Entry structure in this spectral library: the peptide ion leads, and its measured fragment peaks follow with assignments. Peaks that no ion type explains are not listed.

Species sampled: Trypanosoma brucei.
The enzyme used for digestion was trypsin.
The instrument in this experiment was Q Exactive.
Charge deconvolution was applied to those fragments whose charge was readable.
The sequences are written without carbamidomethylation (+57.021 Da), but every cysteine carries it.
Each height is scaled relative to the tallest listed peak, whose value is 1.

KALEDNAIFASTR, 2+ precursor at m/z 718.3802
- 101.108,0.03 a1
- 102.055,0.01 E immonium
- 120.081,0.02 F immonium
- 157.134,0.02 int(AL-CO)
- 158.093,0.01 y1-NH3
- 175.119,0.07 y1
- 182.129,0.03 b2-H2O
- 183.113,0.04 b2-NH3
- 185.129,0.02 int(AL)
- 200.140,0.05 b2
- 215.140,0.01 int(LE-CO)
- 243.134,0.02 int(LE)
- 285.229,0.01 a3
- 295.213,0.04 b3-H2O
- 296.198,0.02 b3-NH3
- 313.223,0.05 b3
- 358.162,0.01 int(LED)
- 363.199,0.04 y3
- 424.257,0.01 b4-H2O
- 434.237,0.06 y4
- 442.269,0.02 b4
- 557.293,0.04 b5
- 581.305,0.15 y5
- 694.388,0.12 y6
- 709.382,0.02 precursor-H2O^2
- 714.374,0.01 a7
- 742.372,0.02 b7
- 765.426,0.09 y7
- 855.459,0.02 b8
- 879.471,0.20 y8
- 994.496,0.22 y9
- 1105.525,0.02 y10-H2O
- 1123.538,0.24 y10
- 1236.622,0.26 y11
- 1307.661,0.26 y12
- 1435.756,1.00 precursor
Confidence in the match: 0.99

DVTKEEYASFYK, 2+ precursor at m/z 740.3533
- 102.056,0.14 E immonium
- 120.081,0.80 F immonium
- 129.103,1.00 y1-H2O
- 130.087,0.23 y1-NH3
- 136.076,0.72 Y immonium
- 147.113,0.47 y1
- 187.108,0.41 a2
- 215.103,0.22 b2
- 310.177,0.26 y2
- 359.193,0.28 int(TKE)
- 544.279,0.14 y4
- 633.307,0.33 y10^2
- 778.384,0.19 y6
- 907.419,0.31 y7
- 1036.464,0.61 y8
- 1164.552,0.23 y9
- 1265.598,0.15 y10
Confidence in the match: 0.99

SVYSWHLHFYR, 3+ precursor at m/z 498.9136
- 110.072,0.22 H immonium
- 120.081,0.26 F immonium
- 136.076,0.76 Y immonium
- 159.092,0.33 W immonium
- 159.113,1.00 a2
- 175.119,0.33 y1
- 187.108,0.12 b2
- 251.151,0.08 int(HL)
- 338.184,0.05 y2
- 411.179,0.07 int(SWH)
- 485.251,0.14 y3
- 622.310,0.47 y4
- 735.394,0.42 y5
- 872.454,0.60 y6
- 1041.505,0.07 y7-NH3
- 1058.535,0.15 y7
- 1145.562,0.24 y8
- 1308.630,0.43 y9
Confidence in the match: 0.99